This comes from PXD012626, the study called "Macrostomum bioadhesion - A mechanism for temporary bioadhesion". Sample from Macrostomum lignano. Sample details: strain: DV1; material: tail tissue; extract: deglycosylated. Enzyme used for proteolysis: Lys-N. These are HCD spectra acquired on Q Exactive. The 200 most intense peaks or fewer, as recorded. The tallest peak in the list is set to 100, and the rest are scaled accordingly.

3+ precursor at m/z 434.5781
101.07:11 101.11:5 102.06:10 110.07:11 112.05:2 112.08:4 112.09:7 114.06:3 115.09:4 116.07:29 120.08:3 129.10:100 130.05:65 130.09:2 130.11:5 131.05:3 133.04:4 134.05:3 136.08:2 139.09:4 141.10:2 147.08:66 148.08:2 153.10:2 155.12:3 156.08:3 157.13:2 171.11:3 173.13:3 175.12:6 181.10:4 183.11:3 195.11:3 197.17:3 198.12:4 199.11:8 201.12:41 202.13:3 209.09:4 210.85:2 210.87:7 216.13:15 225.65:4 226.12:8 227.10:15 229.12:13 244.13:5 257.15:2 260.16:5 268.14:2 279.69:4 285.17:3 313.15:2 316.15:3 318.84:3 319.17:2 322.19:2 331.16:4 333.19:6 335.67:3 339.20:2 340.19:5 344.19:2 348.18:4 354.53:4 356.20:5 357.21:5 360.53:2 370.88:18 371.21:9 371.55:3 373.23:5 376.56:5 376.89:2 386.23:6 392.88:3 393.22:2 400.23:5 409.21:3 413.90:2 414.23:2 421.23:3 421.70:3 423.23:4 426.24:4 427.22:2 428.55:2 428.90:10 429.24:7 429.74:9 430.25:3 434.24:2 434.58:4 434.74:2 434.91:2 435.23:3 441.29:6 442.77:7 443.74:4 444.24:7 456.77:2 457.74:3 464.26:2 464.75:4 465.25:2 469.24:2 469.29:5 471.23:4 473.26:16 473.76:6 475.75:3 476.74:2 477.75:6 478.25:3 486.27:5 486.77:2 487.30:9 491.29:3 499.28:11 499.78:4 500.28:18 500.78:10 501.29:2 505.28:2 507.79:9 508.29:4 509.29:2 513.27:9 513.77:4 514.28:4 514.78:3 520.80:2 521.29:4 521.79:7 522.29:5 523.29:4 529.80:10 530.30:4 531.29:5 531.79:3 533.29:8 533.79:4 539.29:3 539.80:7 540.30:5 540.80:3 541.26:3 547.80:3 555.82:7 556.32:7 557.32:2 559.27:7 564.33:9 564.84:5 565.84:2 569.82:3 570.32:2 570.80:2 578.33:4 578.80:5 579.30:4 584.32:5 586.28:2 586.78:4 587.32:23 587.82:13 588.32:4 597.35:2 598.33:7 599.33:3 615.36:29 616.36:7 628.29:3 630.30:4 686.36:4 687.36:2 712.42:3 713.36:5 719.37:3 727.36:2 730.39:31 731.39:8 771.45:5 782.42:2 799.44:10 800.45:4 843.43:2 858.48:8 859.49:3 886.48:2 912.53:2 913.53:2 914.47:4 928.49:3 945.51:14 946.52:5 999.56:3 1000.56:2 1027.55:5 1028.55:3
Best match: KDLSKDQRAIQ
Certainty: 0.99
Calculated mass: 1300.7099 Da | Precursor error: +2.0 ppm | Intensity explained: 51%
Explained peaks:
y1	147.08
y1-NH3	130.05
internal LS	201.12
y6	730.39
y5	615.36
y10^2	587.32
y8^2	473.26
b2-NH3	227.10
a2	216.13
y8	945.51
y10^2 iso1	587.82
internal DL	229.12
imm Q	101.07
precursor-NH3^3	428.90
y9^2	529.80
y4	487.30
y7^2	429.74
b9-NH3^2	513.27
y6 iso1	731.39
b2-H2O	226.12
y7	858.48
b4	444.24
y5 iso1	616.36
y5-NH3	598.33
b9^2	521.79
precursor-NH3^3 iso1	429.24
imm R-NH3	112.09
b8-NH3^2	477.75
y8^2 iso1	473.76
internal QRA	356.20
b2	244.13
y2	260.16
y4-H2O	469.29
y10-NH3^2	578.80
a1	101.11
b8^2	486.27
b9^2 iso1	522.29
b3	357.21
y8 iso1	946.52
y6-NH3	713.36
b3-NH3	340.19
b4-H2O	426.24
y9^2 iso1	530.30
y10-NH3^2 iso1	579.30
b9-NH3^2 iso2	514.28
b10^2	578.33
internal DQRA	471.23
y9-NH3^2	521.29
precursor^3	434.58
y10^2 iso2	588.32
b9-NH3^2 iso1	513.77
y8-NH3^2	464.75
internal SKD	331.16
b10-NH3^2	569.82
b2-NH3^2	114.06
y8-NH3	928.49
internal DLS	316.15
y5-NH3 iso1	599.33
internal QR	285.17
b9-NH3^2 iso3	514.78
internal LS-H2O	183.11
internal LS-CO	173.13
y7-NH3^2	421.23
y7 iso1	859.49
b8-NH3^2 iso1	478.25
y7^2 iso1	430.25
y1-NH3 iso1	131.05
internal LS iso1	202.13
b6-NH3^2	335.67
precursor^3 iso1	434.91
b4-NH3	427.22
y8-NH3^2 iso1	465.25
internal SKD-H2O	313.15
b8^2 iso1	486.77
y1 iso1	148.08
y8-H2O^2	464.26
b10-NH3^2 iso1	570.32
y9-H2O^2	520.80
b3-H2O	339.20
b6^2	344.19